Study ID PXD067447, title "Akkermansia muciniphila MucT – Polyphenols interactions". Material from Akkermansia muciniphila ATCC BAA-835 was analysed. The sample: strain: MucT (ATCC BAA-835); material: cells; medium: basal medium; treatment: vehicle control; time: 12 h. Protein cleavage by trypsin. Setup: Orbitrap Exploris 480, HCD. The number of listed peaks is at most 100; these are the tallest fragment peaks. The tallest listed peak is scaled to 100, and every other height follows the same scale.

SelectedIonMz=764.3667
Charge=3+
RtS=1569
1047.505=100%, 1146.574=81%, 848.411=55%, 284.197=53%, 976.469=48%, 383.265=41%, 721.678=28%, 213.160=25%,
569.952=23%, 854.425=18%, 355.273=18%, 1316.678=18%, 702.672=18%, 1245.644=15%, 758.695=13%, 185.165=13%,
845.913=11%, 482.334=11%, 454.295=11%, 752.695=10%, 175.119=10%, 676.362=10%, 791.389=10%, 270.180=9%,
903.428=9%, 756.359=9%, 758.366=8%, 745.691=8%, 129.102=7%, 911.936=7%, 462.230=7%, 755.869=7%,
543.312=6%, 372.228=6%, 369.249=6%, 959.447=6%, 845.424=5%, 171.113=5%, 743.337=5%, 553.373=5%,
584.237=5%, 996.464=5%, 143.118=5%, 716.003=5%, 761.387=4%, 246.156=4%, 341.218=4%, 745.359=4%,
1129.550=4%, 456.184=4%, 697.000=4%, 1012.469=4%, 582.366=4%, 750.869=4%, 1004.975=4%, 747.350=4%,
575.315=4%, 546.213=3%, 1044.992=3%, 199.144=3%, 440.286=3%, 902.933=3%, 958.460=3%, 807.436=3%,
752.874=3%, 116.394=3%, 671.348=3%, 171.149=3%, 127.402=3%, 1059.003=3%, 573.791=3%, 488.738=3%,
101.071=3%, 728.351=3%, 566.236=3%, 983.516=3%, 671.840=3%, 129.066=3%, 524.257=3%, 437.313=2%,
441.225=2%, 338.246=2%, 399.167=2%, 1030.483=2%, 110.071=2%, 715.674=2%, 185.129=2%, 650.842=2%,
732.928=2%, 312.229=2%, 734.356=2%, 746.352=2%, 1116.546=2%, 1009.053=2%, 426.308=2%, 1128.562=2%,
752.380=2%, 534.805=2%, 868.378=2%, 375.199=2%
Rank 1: GAGPWDGEYSGEARDRVEALR
Match probability: 90%
Chemical formula: C97H147N31O34
Monoisotopic mass: 2290.0727 Da
Precursor error: +2.4 ppm
Bond coverage: 10 of 20
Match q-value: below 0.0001
Protein: Alpha-2-macroglobulin domain protein (Amuc_1565, B2ULJ9)
Protein positions: 147-167
Taxon: Akkermansia muciniphila
Measured neutral mass: 2290.078 Da
Order not fixed by the main ion series: G7-E8, Y9-E12, A13-D15, R16-L20
Peak labels: 175.12 [y1+] | 372.23 [y6++] | 543.31 [y9++] | 761.39 [y13++] | 854.43 [y15++] | 911.94 [y16++] | 1004.98 [y17++] | 702.67 [y18+++] | 721.68 [y19+++] | 745.36 [y20+++] | 129.07 [b2+] | 534.81 [y9-NH3++] | 671.35 [y12-NH3++] | 752.38 [y13-H2O++] | 752.87 [y13-NH3++] | 845.42 [y15-H2O++] | 845.91 [y15-NH3++] | 902.93 [y16-H2O++] | 903.43 [y16-NH3++] | 996.46 [y17-NH3++] | 1044.99 [y18-NH3++] | 566.24 [b6-H2O+] | 101.07 [a2+] | 758.37 [parent-H2O+++] | 758.70 [parent-NH3+++] | 745.69 [y20+++ M+1]
Likely co-fragmented peptide: VLAVVAQGDTLSEAR [z=2] - 213.16 [b2+] | 246.16 [y2+] | 284.20 [b3+] | 375.20 [y3+] | 383.27 [b4+] | 462.23 [y4+] | 482.33 [b5+] | 553.37 [b6+] | 575.32 [y5+] | 676.36 [y6+] | 791.39 [y7+] | 848.41 [y8+] | 976.47 [y9+] | 1047.51 [y10+] | 1146.57 [y11+] | 1245.64 [y12+] | 1316.68 [y13+]